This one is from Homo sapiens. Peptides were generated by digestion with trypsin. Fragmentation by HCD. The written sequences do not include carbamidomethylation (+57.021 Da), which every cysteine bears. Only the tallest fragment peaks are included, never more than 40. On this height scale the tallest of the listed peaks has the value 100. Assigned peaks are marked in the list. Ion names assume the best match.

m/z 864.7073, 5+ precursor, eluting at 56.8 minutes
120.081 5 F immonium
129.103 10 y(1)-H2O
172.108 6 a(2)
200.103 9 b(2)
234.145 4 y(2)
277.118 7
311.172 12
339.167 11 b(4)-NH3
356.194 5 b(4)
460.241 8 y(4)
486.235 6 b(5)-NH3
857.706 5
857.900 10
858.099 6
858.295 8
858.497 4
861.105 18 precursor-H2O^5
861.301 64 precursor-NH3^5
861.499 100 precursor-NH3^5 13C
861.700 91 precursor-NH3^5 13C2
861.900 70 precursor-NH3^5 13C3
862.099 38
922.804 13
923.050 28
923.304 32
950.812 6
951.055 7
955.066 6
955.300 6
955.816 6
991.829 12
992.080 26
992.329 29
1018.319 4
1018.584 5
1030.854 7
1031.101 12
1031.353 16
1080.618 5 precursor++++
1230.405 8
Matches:
1. QAGVFEPTIVKVKSLKFATEAAITILRIDDLIKLHPESK, probability 60%
2. other, probability 40%